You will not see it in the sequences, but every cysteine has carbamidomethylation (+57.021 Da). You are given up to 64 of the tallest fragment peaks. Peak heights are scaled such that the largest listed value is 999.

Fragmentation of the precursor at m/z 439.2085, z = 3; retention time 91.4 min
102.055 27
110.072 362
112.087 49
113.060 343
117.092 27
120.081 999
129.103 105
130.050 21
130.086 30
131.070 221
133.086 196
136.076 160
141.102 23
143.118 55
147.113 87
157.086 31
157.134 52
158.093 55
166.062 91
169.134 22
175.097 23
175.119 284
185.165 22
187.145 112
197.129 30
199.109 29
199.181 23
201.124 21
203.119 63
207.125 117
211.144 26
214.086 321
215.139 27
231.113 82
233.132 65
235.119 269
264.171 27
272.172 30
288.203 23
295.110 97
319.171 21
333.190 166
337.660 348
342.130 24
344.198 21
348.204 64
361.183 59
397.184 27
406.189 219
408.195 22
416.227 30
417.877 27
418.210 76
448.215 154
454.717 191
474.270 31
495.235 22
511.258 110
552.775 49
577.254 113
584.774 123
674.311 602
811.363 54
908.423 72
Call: FM(ox)LPHPEDASR, 99%
Modifications: oxidation on M2
Molecular formula: C57H86N16O18S
Theoretical neutral mass: 1314.6027 Da
Mass error: +0.8 ppm
Bond coverage: 9 of 10
Source protein: Cytochrome P450 26A1 (CYP26A1, O43174)
Position in protein: 419-429
Species: Homo sapiens
Assigned peaks:
102.055 27 Imm-E
110.072 362 Imm-H
112.087 49 Imm-R-17
113.060 343 ?
117.092 27 ?
120.081 999 Imm-F
129.103 105 ?
130.050 21 ?
130.086 30 ?
131.070 221 ?
133.086 196 ?
136.076 160 ?
141.102 23 ?
143.118 55 ?
147.113 87 ?
157.086 31 ?
157.134 52 ?
158.093 55 y1-17
166.062 91 ?
169.134 22 ?
175.097 23 ?
175.119 284 y1
185.165 22 ?
187.145 112 ?
197.129 30 ?
199.109 29 ?
199.181 23 ?
201.124 21 ?
203.119 63 ?
207.125 117 int(PH-28)
211.144 26 int(LP)
214.086 321 ?
215.139 27 ?
231.113 82 b2-64
233.132 65 ?
235.119 269 int(PH)
264.171 27 ?
272.172 30 ?
288.203 23 ?
295.110 97 b2
319.171 21 ?
333.190 166 y3
337.660 348 y6^2+
342.130 24 int(PED)
344.198 21 b3-64
348.204 64 int(LPH)
361.183 59 b6-18^2+
397.184 27 y7-18^2+
406.189 219 y7^2+
408.195 22 b3
416.227 30 ?
417.877 27 prec-64^3+
418.210 76 ?
448.215 154 y4
454.717 191 y8^2+
474.270 31 ?
495.235 22 int(M(ox)LPH)
511.258 110 y9^2+
552.775 49 y10-64^2+
577.254 113 y5
584.774 123 y10^2+
674.311 602 y6
811.363 54 y7
908.423 72 y8

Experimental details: Species of origin: Homo sapiens. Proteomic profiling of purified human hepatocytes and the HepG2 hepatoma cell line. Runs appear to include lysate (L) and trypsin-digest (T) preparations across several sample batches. The sample: method: Q Exactive, LC-MS/MS. Protease: trypsin. These are HCD spectra.